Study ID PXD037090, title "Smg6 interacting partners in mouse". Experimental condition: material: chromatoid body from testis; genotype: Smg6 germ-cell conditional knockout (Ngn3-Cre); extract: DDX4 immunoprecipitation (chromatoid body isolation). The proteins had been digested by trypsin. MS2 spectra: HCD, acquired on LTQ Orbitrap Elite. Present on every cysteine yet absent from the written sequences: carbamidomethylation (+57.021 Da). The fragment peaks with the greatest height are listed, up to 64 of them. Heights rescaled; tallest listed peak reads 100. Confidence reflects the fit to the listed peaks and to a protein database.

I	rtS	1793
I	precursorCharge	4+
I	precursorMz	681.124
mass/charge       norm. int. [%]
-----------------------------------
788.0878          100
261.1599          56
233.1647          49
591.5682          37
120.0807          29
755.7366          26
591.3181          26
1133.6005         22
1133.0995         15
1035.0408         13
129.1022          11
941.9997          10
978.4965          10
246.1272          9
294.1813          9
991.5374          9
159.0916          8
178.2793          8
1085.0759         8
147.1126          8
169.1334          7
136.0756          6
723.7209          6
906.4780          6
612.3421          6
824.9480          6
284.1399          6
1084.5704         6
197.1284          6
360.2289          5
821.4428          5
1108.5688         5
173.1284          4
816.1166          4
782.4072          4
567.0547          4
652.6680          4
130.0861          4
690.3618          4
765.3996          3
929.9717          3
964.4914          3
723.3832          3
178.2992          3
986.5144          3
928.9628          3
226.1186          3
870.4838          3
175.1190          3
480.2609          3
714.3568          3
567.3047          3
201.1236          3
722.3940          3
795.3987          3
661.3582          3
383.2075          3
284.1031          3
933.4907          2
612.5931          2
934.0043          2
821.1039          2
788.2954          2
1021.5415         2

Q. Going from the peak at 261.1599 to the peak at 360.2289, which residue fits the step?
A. The difference is 99.0690, which corresponds to valine (V), residue mass 99.0684.

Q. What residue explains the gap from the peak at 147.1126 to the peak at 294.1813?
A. The spacing of 147.0687 matches phenylalanine (F), whose residue mass is 147.0684.

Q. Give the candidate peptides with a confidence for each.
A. FLVPPWVAYHQYYQRPIGVLFK
Match confidence: very strong

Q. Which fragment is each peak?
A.
| m/z | ion |
|---|---|
| 788.09 | y19(3+) |
| 261.16 | b2 |
| 233.16 | a2 |
| 591.57 | y19(4+) M+1 |
| 120.08 | immonium F |
| 755.74 | y18(3+) |
| 591.32 | y19(4+) |
| 1133.60 | y18(2+) M+1 |
| 1133.10 | y18(2+) |
| 129.10 | y1-H2O |
| 942.00 | y15(2+) |
| 294.18 | y2 |
| 991.54 | y16(2+) |
| 159.09 | immonium W |
| 1085.08 | y17(2+) M+1 |
| 147.11 | y1 |
| 169.13 | int(VP-CO) |
| 136.08 | immonium Y |
| 723.72 | y17(3+) M+1 |
| 906.48 | y14(2+) |
| 824.95 | y13(2+) |
| 284.14 | int(PW) |
| 1084.57 | y17(2+) |
| 197.13 | int(VP) |
| 360.23 | b3 |
| 821.44 | y20(3+) M+1 |
| 1108.57 | b18(2+) |
| 130.09 | y1-NH3 |
| 723.38 | y17(3+) |
| 480.26 | int(VPPW) |
| 714.36 | int(PPWVAY) |
| 722.39 | b6-H2O |
| 661.36 | y16(3+) |
| 383.21 | int(PWV) |
| 933.49 | y15-NH3(2+) |
| 821.10 | y20(3+) |